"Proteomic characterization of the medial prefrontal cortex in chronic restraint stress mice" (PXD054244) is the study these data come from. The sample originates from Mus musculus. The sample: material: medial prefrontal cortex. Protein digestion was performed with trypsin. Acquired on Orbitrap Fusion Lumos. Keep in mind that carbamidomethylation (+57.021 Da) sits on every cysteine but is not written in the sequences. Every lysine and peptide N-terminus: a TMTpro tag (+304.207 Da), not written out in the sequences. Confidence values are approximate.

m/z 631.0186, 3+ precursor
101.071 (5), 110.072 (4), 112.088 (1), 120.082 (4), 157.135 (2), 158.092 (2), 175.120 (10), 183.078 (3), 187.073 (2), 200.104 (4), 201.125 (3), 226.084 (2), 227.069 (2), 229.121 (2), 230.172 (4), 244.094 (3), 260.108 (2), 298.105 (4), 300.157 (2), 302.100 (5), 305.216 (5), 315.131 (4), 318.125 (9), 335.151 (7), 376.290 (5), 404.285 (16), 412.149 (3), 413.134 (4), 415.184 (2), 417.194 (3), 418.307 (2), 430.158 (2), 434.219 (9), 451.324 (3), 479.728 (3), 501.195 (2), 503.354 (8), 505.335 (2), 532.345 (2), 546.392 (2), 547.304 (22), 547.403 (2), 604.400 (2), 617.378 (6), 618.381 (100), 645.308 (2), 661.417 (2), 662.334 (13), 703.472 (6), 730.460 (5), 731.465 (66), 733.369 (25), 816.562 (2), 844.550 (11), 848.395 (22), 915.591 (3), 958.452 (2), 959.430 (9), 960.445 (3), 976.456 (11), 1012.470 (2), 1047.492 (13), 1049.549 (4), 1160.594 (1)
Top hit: VVDLLAQDADIVCR (prob. 0.99)
Formula: C75[13C]7H140N20[15N]2O26S; Monoisotopic mass: 1890.0205 Da; Precursor error: +7.1 ppm; Matched intensity: 85%; Bond coverage: 13 of 13; Source protein: Adenylosuccinate synthetase isozyme 2 (Adss2, P46664); Position in protein: 46-59; Protein's organism: Mus musculus; Residues whose order the peaks leave open: none
Identified fragments: y_1+ 175.120, y_2+ 335.151, y_3+ 434.219, y_4+ 547.304, y_5+ 662.334, y_6+ 733.369, y_7+ 848.395, y_8+ 976.456, y_9+ 1047.492, b_1+ 404.285, b_2+ 503.354, b_3+ 618.381, b_4+ 731.465, b_5+ 844.550, b_6+ 915.591, y_1-NH3+ 158.092, y_2-NH3+ 318.125, y_3-NH3+ 417.194, y_5-NH3+ 645.308, y_8-H2O+ 958.452, y_8-NH3+ 959.430, y_8-H2O++ 479.728, a_1+ 376.290, a_4+ 703.472, int(DA) 187.073, int(AQ) 200.104, int(DL-CO) 201.125, int(DL) 229.121, int(QD) 244.094, int(VC) 260.108, int(ADI) 300.157, int(DAD) 302.100, int(AQD) 315.131, int(DADI) 415.184, int(QDAD) 430.158, imm(Q) 101.071, imm(R-NH3) 112.088, tag ion 305.216